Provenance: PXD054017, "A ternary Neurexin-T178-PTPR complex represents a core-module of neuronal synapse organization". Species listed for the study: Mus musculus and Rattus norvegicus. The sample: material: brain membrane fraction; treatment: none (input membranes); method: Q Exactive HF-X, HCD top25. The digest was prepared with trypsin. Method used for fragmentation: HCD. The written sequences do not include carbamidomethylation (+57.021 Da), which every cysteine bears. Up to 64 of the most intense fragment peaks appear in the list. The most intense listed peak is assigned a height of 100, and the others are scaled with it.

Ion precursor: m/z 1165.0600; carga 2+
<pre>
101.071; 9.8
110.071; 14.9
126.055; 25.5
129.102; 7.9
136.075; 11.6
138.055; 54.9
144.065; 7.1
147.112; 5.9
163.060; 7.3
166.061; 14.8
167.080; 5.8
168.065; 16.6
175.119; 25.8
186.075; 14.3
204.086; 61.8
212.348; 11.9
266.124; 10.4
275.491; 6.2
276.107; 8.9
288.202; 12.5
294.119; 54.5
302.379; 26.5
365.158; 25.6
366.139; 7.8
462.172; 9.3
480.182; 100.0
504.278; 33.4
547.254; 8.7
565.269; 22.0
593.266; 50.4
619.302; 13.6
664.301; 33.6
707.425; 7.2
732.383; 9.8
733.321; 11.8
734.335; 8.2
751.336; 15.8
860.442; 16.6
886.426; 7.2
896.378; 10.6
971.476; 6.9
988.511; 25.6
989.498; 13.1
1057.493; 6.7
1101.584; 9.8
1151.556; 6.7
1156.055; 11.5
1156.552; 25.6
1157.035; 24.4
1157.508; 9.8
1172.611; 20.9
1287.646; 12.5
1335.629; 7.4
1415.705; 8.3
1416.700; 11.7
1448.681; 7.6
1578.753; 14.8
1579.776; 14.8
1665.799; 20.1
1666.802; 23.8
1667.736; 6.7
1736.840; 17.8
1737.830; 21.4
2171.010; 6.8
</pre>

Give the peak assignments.
175.119 = y1, 288.202 = y2, 504.278 = y4, 619.302 = y5, 732.383 = y6, 860.442 = y7, 988.511 = y8, 1101.584 = y9, 1172.611 = y10, 1287.646 = y11, 1415.705 = y12, 1578.753 = y13, 1665.799 = y14, 1736.840 = y15, 166.061 = b1, 294.119 = b2, 365.158 = b3, 480.182 = b4, 593.266 = b5, 664.301 = b6, 751.336 = b7, 971.476 = y8-NH3, 276.107 = b2-H2O, 462.172 = b4-H2O, 733.321 = b7-H2O, 896.378 = b8-H2O, 266.124 = a2, 565.269 = a5, 1156.055 = precursor-H2O++, 1156.552 = precursor-NH3++, 101.071 = immonium Q, 110.071 = immonium H, 136.075 = immonium Y, 734.335 = b7-H2O iso1, 989.498 = y8 iso1, 1157.035 = precursor-NH3++ iso1, 1416.700 = y12 iso1, 1579.776 = y13 iso1, 1666.802 = y14 iso1, 1737.830 = y15 iso1

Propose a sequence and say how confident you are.
(fo)-HQADIASYQDAIQQLDSELR (fairly confident)

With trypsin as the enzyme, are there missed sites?
No missed sites.

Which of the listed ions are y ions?
y1, y2, y4, y5, y6, y7, y8, y9, y10, y11, y12, y13, y14 and y15.

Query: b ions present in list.
b1, b2, b3, b4, b5, b6 and b7.

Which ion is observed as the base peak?
The ion b4 accounts for m/z 480.182: the first 4 residues (HQAD), charge 1+.